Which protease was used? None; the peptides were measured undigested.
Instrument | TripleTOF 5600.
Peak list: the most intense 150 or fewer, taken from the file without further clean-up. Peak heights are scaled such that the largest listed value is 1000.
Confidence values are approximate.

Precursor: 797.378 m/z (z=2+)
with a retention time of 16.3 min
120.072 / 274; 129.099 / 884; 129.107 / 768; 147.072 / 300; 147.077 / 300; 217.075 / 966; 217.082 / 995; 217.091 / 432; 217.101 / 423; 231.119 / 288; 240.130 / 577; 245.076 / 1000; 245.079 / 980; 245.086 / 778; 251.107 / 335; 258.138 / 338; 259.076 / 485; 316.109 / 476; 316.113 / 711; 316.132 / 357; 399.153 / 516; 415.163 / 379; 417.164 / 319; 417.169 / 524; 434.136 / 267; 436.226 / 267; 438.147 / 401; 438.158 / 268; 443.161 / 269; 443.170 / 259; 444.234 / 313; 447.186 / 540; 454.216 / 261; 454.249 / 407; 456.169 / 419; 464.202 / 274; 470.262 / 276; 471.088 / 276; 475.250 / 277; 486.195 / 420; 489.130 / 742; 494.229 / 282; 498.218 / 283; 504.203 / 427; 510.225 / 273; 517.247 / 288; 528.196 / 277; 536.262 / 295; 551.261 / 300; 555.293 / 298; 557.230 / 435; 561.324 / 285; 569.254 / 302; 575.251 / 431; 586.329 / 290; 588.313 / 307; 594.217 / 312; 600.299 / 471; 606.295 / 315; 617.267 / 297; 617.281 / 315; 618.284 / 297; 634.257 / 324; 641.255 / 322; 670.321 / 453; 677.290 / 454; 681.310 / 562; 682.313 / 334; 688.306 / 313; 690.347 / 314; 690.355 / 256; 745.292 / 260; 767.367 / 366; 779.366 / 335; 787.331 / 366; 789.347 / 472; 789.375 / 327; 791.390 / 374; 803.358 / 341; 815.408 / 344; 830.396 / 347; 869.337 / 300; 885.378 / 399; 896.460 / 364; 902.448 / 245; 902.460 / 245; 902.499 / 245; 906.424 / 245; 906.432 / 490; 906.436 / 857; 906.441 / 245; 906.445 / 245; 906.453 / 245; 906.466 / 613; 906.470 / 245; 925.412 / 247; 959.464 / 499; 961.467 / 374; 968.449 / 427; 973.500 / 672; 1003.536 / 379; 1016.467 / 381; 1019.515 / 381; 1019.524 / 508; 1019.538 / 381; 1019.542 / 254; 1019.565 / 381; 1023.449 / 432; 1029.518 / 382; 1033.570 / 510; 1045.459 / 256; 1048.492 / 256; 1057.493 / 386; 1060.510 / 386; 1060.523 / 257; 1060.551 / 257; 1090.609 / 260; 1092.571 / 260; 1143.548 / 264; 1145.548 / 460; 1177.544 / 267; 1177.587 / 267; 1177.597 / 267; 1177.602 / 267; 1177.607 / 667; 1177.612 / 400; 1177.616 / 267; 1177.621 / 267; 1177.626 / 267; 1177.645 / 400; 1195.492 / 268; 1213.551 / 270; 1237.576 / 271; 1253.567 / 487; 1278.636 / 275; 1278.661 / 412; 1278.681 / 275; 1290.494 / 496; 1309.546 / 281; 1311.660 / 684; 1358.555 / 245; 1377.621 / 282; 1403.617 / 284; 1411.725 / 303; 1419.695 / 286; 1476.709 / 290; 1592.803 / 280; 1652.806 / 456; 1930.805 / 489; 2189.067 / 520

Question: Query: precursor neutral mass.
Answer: It is 1592.741 Da, since (m/z − 1.00728) × 2 gives that value.

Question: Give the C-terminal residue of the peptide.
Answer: Valine, symbol V.

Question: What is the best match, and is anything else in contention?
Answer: DEATSALDTESEKVV [0.99]

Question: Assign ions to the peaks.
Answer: 217.082 a2, 245.076 b2, 316.113 b3, 399.153 b4-H2O, 417.164 b4, 486.195 b5-H2O, 504.203 b5, 557.230 b6-H2O, 561.324 y5, 575.251 b6, 670.321 b7-H2O, 688.306 b7, 690.347 y6, 791.390 y7, 803.358 b8, 906.436 y8, 1019.524 y9, 1090.609 y10, 1177.607 y11, 1278.661 y12, 1377.621 b13, 1476.709 b14

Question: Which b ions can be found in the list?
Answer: b2, b3, b4, b5, b6, b7, b8, b13 and b14.

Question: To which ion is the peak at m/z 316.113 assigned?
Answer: The identity of the m/z 316.113 peak is b3: the first 3 residues (DEA), charge 1+.

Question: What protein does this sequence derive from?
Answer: Phosphatidylcholine translocator ABCB4 (ABCB4, P21439), residues 1206 to 1220 (not unique: other genes encoding it, 1).